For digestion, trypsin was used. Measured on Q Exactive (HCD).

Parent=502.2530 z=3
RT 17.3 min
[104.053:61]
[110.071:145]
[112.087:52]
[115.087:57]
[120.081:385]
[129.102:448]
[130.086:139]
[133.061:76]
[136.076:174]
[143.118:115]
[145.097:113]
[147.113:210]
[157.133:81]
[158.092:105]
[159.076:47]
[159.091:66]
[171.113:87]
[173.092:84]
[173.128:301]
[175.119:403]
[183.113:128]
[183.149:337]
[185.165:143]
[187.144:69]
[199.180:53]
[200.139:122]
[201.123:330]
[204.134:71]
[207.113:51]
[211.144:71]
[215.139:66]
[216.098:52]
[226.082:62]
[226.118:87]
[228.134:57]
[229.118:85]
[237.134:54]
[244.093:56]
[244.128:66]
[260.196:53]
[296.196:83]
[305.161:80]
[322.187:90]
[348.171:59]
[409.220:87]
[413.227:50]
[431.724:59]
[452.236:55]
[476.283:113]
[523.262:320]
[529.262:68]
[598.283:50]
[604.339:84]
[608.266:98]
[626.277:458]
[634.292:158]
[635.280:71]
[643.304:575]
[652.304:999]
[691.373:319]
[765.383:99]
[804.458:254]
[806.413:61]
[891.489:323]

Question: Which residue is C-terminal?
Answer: Residue: arginine (R).

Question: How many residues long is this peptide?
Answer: Residue count: 13.

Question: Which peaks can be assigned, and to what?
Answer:
- 175.119: y(1)
- 322.187: y(2)
- 409.220: y(3)
- 523.262: y(4)
- 652.304: y(5)
- 765.383: y(6)
- 431.724: y(7)++
- 244.128: b(2)
- 529.262: b(5)
- 643.304: b(6)
- 158.092: y(1)-NH3
- 305.161: y(2)-NH3
- 634.292: y(5)-H2O
- 635.280: y(5)-NH3
- 226.118: b(2)-H2O
- 626.277: b(6)-NH3
- 183.149: int. PI-CO
- 201.123: int. DL-CO
- 211.144: int. PI
- 216.098: int. EN-CO
- 226.082: int. EN-H2O
- 229.118: int. DL
- 244.093: int. EN
- 112.087: imm. R-NH3
- 120.081: imm. F

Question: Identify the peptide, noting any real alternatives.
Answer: KDLDGNPIENSFR [0.99]

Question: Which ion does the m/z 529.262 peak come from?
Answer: It is b(5) at m/z 529.262: the first 5 residues (KDLDG), charge 1+.

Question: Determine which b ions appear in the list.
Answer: b2, b5 and b6.

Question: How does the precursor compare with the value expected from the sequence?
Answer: Referenced to the computed m/z of 502.2512, the error is +3.6 ppm.

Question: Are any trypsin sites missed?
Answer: 1 missed, following K1.